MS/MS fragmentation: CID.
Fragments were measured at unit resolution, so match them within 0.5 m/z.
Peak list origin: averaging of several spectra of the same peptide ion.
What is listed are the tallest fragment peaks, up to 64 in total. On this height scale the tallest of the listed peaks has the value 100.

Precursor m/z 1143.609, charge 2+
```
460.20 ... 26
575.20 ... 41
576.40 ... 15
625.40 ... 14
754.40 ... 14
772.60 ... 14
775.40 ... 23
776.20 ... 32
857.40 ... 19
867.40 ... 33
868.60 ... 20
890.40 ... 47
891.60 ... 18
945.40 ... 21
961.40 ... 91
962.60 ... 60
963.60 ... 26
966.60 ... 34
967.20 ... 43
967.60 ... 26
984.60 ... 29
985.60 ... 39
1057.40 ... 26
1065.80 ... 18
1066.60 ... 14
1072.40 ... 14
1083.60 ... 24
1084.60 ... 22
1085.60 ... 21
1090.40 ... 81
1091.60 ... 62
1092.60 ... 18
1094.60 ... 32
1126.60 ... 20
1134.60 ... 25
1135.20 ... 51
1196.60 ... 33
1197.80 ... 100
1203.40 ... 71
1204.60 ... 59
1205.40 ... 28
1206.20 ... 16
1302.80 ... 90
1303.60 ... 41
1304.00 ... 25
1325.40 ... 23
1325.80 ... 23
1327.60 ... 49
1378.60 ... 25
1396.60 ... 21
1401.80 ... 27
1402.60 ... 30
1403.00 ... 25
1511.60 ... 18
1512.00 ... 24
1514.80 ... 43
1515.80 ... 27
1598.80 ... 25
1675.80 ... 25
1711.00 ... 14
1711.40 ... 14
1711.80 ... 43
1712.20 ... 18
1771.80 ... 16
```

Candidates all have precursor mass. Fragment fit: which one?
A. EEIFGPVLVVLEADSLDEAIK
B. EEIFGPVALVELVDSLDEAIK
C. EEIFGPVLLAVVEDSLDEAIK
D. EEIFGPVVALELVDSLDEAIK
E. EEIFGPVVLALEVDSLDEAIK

Choice A, EEIFGPVLVVLEADSLDEAIK. Series b and y, matched ions: 20 for A, 12 for B, 13 for C, 12 for D and 14 for E.

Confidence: 99%
Fragment assignments: 460.20 -> y4, 575.20 -> y5, 754.40 -> b7-H2O, 775.40 -> y7, 857.40 -> a8, 867.40 -> b8-H2O, 868.60 -> b8-H2O M+1, 890.40 -> y8, 891.60 -> y8 M+1, 961.40 -> y9, 962.60 -> y9 M+1, 984.60 -> b9, 1072.40 -> y10-H2O, 1083.60 -> b10, 1090.40 -> y10, 1091.60 -> y10 M+1, 1134.60 -> precursor-H2O^2, 1196.60 -> b11, 1203.40 -> y11, 1204.60 -> y11 M+1, 1325.80 -> b12, 1378.60 -> b13-H2O, 1396.60 -> b13, 1401.80 -> y13, 1511.60 -> b14, 1514.80 -> y14, 1515.80 -> y14 M+1, 1598.80 -> b15, 1711.00 -> y16, 1711.80 -> b16